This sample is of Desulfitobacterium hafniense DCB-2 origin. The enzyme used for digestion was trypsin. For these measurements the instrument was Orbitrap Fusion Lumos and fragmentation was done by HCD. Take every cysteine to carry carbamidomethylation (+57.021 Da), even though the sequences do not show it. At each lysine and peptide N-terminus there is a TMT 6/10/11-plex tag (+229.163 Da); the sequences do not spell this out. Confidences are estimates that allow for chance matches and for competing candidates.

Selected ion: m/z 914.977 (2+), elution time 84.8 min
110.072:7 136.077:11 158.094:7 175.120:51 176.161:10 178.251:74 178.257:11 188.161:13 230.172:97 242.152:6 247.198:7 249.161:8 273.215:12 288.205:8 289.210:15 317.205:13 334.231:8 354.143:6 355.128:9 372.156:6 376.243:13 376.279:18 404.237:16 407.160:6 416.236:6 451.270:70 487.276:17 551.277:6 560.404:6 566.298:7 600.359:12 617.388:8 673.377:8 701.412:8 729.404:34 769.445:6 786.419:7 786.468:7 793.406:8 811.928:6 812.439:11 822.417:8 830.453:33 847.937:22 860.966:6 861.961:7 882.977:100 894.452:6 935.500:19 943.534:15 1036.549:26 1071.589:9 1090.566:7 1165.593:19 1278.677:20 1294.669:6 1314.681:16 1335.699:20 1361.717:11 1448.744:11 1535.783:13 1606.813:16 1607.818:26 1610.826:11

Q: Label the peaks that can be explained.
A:
- y1 +R, 175.120
- y2 +I, 288.205
- y3 +Y, 451.270
- y4 +D, 566.298
- y6 +QQ, 822.417
- y7 +L, 935.500
- y8 +T, 1036.549
- y9 +E, 1165.593
- y10 +L, 1278.677
- b1 +S, 317.205
- b2 +S, 404.237
- b3 +M(+15.99), 551.277
- b5 +LE, 793.406
- b6 +T, 894.452
- y1-17, 158.094
- y11-64, 1361.717
- y12-64, 1448.744
- b3-64, 487.276
- b4-64, 600.359
- b5-64, 729.404
- b6-64, 830.453
- b7-64, 943.534
- b10-64, 1314.681
- a1, 289.210
- a2, 376.243
- p-64(2+), 882.977
- internal-QQD, 372.156
- internal-QDY, 407.160
- imm Y, 136.077
- tag ion, 230.172

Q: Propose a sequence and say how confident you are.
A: SSM(+15.99)LETLQQDYIR
Estimated probability: 99%